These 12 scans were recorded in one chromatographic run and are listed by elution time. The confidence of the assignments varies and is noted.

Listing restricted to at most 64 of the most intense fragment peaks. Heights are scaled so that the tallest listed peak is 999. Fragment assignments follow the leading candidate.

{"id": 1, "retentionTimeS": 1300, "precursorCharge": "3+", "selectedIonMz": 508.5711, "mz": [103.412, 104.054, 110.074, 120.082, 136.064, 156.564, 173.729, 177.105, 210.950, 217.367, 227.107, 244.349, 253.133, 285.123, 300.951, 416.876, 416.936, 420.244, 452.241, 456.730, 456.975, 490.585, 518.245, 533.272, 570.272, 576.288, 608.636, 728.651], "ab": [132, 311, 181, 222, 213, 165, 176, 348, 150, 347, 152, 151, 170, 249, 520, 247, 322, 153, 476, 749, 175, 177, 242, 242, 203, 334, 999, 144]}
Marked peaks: none made
Leading candidate: no peptide assigned

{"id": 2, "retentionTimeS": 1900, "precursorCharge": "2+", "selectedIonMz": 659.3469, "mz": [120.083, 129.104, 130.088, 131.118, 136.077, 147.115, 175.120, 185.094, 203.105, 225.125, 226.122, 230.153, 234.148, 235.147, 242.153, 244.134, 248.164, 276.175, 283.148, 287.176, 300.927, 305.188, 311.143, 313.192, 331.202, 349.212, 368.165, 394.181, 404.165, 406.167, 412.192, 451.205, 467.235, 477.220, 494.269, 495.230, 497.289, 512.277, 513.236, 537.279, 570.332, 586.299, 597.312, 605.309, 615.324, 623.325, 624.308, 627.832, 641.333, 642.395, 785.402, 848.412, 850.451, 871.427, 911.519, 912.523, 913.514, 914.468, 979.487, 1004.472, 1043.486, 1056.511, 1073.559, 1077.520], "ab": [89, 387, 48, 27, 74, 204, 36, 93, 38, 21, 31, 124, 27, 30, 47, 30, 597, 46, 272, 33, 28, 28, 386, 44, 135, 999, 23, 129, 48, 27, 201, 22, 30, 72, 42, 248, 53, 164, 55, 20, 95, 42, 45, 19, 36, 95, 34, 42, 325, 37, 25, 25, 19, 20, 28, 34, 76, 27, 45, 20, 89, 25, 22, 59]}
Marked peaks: none made
Leading candidate: not identified

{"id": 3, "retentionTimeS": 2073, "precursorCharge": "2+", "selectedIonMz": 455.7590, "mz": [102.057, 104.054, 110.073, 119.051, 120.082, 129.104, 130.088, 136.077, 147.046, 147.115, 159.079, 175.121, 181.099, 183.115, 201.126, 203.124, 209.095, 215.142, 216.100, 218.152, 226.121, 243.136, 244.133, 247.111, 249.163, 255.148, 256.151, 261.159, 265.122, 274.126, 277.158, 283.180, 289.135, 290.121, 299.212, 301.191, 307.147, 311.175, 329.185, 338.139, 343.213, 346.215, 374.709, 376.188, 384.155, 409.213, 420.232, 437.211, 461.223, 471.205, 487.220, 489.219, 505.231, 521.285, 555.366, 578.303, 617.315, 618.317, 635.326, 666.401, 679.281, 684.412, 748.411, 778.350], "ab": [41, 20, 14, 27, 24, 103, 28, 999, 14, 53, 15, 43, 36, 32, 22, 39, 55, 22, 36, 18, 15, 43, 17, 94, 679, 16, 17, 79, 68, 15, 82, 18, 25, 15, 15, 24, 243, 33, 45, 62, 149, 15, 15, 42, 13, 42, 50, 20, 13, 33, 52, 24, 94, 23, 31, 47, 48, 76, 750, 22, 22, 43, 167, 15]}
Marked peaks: y1+ +R = 175.121 | y3+ +PA = 343.213 | y5+ +VL = 555.366 | y6+ +E = 684.412 | y6-H2O+ = 666.401 | b2-H2O+ = 209.095 | b3-H2O+ = 338.139 | b4-H2O+ = 437.211 | a1+ = 102.057
Leading candidate: EPEVLPAR
Conf.: tentative

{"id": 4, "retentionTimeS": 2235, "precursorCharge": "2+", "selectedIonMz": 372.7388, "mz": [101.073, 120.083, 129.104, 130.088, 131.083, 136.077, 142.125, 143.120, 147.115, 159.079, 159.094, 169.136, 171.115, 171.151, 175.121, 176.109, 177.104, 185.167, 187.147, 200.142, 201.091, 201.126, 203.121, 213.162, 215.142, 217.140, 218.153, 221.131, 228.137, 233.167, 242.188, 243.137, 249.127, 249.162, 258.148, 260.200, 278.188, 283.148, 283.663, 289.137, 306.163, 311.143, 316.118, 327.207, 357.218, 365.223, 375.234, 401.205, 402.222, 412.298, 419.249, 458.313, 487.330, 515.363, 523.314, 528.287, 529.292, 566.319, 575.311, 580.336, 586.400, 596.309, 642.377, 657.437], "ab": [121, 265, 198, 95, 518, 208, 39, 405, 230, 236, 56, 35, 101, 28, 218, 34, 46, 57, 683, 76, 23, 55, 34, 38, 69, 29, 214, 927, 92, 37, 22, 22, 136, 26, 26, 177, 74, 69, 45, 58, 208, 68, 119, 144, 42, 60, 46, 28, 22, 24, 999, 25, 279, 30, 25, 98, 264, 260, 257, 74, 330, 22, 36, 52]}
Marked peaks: y1+ +K = 147.115 | y2+ +L = 260.200 | y4+ +LN = 487.330 | y5+ +V = 586.400 | y6+ +A = 657.437 | b2+ +SA = 159.079 | b3+ +V = 258.148 | y1-H2O+ = 129.104 | y1-NH3+ = 130.088 | y2-H2O+ = 242.188 | y3-NH3+ = 357.218 | a2+ = 131.083 | internal-VLN = 327.207
Leading candidate: SAVLNLK
Conf.: tentative
Next best: SAVLNIK - tentative
Leucine and isoleucine cannot be told apart here.

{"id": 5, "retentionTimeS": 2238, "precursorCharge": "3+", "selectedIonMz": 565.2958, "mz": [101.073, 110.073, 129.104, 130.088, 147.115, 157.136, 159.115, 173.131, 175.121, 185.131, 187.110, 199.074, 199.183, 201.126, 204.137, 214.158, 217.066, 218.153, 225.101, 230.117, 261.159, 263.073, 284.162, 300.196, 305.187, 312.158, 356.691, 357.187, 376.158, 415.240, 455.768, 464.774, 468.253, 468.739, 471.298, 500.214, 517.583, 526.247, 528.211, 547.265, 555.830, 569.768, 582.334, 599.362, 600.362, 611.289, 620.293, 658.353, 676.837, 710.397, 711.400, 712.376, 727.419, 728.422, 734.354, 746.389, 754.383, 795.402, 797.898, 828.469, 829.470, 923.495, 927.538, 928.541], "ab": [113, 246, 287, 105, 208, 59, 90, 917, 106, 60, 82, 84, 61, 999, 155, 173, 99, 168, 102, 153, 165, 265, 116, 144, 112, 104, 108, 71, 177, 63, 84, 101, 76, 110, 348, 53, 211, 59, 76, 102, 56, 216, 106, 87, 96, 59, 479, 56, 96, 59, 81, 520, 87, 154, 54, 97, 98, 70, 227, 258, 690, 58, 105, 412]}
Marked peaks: y1+ +K = 147.115 | y2+ +A = 218.153 | y7+ = 795.402 | y8+ +K = 923.495 | y13++ = 754.383 | y14++ +S = 797.898 | b2+ +VS = 187.110 | y1-H2O+ = 129.104 | y1-NH3+ = 130.088 | y2-NH3+ = 201.126 | a2+ = 159.115
Leading candidate: VSENNNLKVDTFDAK
Conf.: leaning

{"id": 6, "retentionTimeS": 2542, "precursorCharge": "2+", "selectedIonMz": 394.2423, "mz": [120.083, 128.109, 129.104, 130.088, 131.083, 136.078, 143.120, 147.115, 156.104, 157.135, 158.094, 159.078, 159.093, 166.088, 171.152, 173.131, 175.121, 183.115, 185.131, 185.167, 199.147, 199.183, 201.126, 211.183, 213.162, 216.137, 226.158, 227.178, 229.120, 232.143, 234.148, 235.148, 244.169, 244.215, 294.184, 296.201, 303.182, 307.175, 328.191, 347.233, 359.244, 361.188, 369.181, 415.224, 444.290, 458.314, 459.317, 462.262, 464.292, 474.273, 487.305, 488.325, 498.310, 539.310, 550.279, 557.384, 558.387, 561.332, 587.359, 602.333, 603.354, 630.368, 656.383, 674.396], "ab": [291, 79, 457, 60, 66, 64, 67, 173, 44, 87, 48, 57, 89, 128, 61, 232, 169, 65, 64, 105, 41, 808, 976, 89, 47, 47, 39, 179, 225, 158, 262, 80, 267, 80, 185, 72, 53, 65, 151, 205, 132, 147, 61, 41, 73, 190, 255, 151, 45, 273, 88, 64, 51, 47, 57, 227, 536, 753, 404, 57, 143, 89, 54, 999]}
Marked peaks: y1+ +R = 175.121 | y2+ +G = 232.143 | y3+ +E = 361.188 | y4+ +L = 474.273 | y5+ +L = 587.359 | y5++ = 294.184 | y6+ +S = 674.396 | b2+ +IS = 201.126 | y1-NH3+ = 158.094 | y6-H2O+ = 656.383 | b2-H2O+ = 183.115 | b3-H2O+ = 296.201 | a2+ = 173.131
Leading candidate: ISLLEGR
Conf.: confident
Formula: C34H62N10O11
Bond coverage: 6 of 6

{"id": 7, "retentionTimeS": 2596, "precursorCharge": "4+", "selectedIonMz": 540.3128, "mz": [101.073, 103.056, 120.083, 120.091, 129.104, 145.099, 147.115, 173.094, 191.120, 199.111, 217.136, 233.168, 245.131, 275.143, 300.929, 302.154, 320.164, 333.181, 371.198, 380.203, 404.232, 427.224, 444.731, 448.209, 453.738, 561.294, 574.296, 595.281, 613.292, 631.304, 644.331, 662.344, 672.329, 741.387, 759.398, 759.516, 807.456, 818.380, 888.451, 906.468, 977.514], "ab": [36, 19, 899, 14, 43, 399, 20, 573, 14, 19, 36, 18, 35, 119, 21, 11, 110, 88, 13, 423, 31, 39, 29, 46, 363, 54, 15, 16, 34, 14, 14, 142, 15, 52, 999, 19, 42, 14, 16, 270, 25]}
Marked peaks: none made
Leading candidate: unidentified

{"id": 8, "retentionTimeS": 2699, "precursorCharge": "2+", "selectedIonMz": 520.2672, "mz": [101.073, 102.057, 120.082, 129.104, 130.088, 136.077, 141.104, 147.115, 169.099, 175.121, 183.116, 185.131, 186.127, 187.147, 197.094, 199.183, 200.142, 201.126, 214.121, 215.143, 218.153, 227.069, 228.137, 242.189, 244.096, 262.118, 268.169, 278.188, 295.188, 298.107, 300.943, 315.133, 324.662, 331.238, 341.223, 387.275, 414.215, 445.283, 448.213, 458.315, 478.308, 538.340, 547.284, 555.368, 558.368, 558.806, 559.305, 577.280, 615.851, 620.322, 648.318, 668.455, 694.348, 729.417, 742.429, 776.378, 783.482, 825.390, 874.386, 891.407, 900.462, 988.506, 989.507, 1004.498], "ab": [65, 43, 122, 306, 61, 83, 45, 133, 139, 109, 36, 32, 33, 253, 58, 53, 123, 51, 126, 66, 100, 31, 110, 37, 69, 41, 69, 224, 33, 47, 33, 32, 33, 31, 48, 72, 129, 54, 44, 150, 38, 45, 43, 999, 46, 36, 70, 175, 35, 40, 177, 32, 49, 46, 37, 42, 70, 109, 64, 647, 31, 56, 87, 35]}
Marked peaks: y1+ +K = 147.115 | y6+ = 694.348 | y7+ +M = 825.390 | b2+ +TI = 215.143 | y1-NH3+ = 130.088 | a2+ = 187.147 | imm(F) = 120.082
Leading candidate: TIMFVADDK
Conf.: doubtful

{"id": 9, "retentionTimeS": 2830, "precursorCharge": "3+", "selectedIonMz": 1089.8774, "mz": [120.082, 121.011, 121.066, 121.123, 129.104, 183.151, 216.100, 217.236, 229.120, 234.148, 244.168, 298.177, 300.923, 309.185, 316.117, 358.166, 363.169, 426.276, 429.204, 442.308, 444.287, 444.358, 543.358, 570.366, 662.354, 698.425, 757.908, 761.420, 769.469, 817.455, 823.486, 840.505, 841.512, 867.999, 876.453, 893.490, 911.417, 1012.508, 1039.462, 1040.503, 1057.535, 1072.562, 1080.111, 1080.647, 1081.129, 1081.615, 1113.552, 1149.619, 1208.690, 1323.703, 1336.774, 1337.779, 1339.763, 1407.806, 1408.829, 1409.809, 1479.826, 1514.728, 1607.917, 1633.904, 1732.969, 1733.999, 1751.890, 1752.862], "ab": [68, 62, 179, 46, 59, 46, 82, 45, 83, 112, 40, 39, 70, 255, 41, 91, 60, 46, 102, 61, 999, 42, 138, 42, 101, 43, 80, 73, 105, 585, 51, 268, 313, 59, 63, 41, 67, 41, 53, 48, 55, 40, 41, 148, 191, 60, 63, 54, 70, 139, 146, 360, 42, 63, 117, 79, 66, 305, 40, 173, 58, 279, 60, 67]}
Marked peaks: none made
Leading candidate: unassigned

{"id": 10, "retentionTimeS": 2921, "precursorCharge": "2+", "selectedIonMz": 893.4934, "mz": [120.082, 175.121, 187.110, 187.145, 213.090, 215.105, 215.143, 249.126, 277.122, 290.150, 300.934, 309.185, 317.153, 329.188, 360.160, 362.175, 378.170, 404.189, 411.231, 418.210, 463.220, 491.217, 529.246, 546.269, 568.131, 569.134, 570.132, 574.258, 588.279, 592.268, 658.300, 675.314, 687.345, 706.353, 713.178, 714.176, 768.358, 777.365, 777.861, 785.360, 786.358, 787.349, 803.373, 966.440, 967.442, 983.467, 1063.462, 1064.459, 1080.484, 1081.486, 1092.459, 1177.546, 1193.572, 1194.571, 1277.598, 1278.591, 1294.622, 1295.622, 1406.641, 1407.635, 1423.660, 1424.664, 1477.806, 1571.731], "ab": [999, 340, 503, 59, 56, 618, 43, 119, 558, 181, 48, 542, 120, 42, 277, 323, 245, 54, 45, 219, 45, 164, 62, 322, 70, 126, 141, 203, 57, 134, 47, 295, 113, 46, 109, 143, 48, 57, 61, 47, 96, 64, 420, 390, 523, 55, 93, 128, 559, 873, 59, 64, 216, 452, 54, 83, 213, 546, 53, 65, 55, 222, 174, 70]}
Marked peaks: none made
Leading candidate: no confident match

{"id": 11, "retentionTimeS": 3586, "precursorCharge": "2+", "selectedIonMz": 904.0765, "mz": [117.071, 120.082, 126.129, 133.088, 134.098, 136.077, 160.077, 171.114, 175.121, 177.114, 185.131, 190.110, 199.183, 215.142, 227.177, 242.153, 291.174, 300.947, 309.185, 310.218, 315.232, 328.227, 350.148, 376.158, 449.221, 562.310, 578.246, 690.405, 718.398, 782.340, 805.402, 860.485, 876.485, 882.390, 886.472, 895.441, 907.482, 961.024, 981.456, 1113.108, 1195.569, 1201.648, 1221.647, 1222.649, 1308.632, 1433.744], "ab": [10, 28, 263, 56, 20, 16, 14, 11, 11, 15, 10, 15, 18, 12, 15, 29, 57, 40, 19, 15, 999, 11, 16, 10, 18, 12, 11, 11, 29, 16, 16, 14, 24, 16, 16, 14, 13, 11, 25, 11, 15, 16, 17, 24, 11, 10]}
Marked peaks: none made
Leading candidate: no peptide assigned

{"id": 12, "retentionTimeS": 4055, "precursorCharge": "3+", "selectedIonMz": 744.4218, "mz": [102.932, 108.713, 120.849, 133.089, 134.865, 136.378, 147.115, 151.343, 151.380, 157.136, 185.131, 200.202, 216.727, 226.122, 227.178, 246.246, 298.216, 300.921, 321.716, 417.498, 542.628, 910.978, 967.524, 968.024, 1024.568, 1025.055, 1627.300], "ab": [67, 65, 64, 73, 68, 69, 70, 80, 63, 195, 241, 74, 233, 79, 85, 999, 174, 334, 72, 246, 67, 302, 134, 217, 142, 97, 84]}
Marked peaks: none made
Leading candidate: unidentified

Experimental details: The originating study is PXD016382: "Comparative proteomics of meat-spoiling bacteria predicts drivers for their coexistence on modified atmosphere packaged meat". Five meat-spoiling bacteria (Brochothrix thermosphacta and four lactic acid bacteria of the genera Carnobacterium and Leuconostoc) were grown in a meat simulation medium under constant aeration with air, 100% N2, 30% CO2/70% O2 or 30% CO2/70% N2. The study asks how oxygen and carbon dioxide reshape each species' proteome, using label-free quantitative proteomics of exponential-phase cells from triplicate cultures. Sample details: material: bacterial cells; medium: meat simulation medium; time: exponential growth phase. The digesting enzyme was trypsin. Acquired on Q Exactive HF-X with HCD.